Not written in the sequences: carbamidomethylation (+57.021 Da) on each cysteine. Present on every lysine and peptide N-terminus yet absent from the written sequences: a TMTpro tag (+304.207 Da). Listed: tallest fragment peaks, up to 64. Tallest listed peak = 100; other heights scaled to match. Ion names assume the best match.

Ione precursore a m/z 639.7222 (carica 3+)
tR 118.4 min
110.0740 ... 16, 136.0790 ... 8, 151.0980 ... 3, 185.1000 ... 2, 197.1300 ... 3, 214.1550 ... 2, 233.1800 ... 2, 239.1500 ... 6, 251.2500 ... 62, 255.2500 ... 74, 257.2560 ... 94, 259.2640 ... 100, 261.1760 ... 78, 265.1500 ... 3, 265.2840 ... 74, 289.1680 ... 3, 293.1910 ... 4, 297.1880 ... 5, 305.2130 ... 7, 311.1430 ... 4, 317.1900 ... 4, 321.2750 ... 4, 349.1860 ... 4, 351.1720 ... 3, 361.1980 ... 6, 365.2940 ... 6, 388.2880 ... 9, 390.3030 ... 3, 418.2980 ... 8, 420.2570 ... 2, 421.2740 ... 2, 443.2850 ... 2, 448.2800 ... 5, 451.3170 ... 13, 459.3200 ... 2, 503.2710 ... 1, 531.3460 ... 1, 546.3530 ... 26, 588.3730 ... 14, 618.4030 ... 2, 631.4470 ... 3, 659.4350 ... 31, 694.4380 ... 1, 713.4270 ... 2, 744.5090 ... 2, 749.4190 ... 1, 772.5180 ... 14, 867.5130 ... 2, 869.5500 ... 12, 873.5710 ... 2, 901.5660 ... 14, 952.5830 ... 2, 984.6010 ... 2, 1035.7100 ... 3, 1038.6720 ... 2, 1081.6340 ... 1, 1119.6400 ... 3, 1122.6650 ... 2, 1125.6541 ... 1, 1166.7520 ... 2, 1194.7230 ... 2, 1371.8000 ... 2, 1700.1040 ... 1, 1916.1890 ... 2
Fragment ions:
- 451.3170: y1 +K
- 588.3730: y2 +H
- 869.5500: y5 +PLA
- 1371.8000: y9
- 418.2980: b1 +L
- 546.3530: b2 +Q
- 659.4350: b3 +I
- 772.5180: b4 +L
- 901.5660: b5 +E
- 952.5830: y6-CH4SO
- 984.6010: b6-CH4SO
- 390.3030: a1
- 631.4470: a3
- 873.5710: a5
- 110.0740: imm. H
- 305.2130: cleaved tag
Possible identities:
#1 LQILEM(ox)PLAHK (confidence 99%)
Chemical formula: C75[13C]14H151N17[15N]4O22S; Calculated mass: 1916.1414 Da; Intensity explained: 22%; Bonds covered: 8 of 10; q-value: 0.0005; Observed mass: 1916.145 Da; Order not fixed by the main ion series: P7-A9

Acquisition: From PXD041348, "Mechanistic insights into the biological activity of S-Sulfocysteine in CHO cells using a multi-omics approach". Organism of origin: Cricetulus griseus. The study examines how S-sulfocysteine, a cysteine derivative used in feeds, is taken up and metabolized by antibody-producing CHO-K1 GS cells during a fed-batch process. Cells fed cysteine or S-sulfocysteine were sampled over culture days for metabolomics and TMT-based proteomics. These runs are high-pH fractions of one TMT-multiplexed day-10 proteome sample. Sample details: run type: fraction series; strain: CHO-K1 GS; material: cells; extract: tryptic peptides, high pH reversed-phase fraction; fraction: fraction 4. The digest was prepared with trypsin. Instrument for these spectra: timsTOF Pro.